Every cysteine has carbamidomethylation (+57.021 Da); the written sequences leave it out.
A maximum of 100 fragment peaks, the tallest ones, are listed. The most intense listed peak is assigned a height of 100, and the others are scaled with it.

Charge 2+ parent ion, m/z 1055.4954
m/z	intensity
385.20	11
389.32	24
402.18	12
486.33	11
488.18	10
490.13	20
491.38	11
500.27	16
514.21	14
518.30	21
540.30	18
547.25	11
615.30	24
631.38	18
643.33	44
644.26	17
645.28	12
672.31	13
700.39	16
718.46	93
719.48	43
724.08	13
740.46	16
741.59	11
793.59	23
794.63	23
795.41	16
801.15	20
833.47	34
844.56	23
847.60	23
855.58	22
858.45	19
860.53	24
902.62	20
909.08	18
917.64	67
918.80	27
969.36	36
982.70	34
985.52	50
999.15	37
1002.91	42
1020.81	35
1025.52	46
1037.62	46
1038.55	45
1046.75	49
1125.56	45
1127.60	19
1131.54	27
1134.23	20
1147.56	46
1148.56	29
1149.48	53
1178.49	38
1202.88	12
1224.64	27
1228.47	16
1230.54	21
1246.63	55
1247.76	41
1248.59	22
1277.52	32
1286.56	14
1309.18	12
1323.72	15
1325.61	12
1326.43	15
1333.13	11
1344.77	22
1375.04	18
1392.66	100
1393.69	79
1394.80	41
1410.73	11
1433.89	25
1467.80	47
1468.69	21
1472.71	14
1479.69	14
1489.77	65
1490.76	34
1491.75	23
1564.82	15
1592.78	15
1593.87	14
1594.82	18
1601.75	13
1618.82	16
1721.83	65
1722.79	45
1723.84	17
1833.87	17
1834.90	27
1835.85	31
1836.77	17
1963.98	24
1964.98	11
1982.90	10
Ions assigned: y3 at 389.32 | y4 at 518.30 | a5 at 615.30 | y5 at 631.38 | b5 at 643.33 | b5+i at 644.26 | a6 at 672.31 | b6 at 700.39 | y6 at 718.46 | y6+i at 719.48 | y7 at 833.47 | a8 at 858.45 | y15^2 at 860.53 | y16^2 at 917.64 | b9 at 985.52 | y17^2 at 999.15 | precursor-H2O^2 at 1046.75 | y9 at 1125.56 | b10-NH3 at 1131.54 | y10 at 1224.64 | b11 at 1277.52 | y11 at 1323.72 | b12 at 1392.66 | b12+i at 1393.69 | y12 at 1410.73 | y13 at 1467.80 | y13+i at 1468.69 | b13 at 1479.69 | b14 at 1592.78 | b14+i at 1593.87 | y14-NH3 at 1601.75 | y14 at 1618.82 | b15 at 1721.83 | b15+i at 1722.79 | y16 at 1833.87 | b16 at 1834.90 | b16+i at 1835.85 | b17 at 1963.98 | b17+i at 1964.98
Putative IDs: {"IYNTEGSVVYEDSLELEK and a sodium ion in place of a proton (+21.982 Da), position not fixed by the fragments": "probable, 90%"}
Protein's organism: Saccharomyces cerevisiae
Measured neutral mass: 2108.976 Da

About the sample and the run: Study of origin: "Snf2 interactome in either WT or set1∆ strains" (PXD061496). This one is from Saccharomyces cerevisiae. The sample: material: Snf2-GFP affinity purification; extract: GFP nanobody pull-down, in-gel trypsin digest. Cleavage enzyme: trypsin. Instrument | Orbitrap Fusion. Fragments were measured at unit resolution, so match them within 0.5 m/z.